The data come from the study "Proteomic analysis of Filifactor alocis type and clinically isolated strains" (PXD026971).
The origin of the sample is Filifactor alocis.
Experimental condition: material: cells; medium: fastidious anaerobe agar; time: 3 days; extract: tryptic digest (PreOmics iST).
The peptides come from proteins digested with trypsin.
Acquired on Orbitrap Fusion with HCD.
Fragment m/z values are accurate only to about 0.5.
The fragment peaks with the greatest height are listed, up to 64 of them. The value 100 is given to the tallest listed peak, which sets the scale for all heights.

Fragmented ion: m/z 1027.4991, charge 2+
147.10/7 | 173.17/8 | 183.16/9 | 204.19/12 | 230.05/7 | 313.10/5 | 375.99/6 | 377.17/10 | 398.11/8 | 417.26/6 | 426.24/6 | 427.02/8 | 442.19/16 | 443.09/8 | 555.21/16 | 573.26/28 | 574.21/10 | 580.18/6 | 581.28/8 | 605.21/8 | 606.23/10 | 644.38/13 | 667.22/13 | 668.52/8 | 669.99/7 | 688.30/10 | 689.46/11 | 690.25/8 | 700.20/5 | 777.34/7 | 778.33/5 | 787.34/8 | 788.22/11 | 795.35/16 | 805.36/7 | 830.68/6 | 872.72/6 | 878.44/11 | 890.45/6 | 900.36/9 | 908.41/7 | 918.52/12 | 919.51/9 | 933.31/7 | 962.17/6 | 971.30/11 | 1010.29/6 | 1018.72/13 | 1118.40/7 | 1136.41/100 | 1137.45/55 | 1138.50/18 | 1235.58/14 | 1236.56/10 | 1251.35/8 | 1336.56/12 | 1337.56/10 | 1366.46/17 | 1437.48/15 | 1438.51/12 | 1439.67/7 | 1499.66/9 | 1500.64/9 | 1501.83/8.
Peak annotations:
y11 1136.41
y11 isotope 1137.45
b5 555.21
y8 795.35
y12 1235.58
prec-H2O++ 1018.72
y7 667.22
y13 1336.56
y2 204.19
b8 918.52
y13 isotope 1337.56
y12 isotope 1236.56
y14 1499.66
y14 isotope 1500.64
a2 183.16
b8 isotope 919.51
b8-H2O 900.36
a4 398.11
y1 147.10
y11-H2O 1118.40
y9 908.41
y8-H2O 777.34
y6 580.18
b4 426.24
b6-H2O 700.20
Peptide candidates:
  IPNTEYTVPMIQSGFGDGK (prob. 99%)
Modifications: none
Matched intensity: 51%
Bonds covered: 11 of 18
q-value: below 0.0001
Protein match: DUF4241 domain-containing protein (HMPREF0389_01162, D6GSS5)
Location: 195-213
Order taken from the database: I1-T4, P9-M10, G14-D17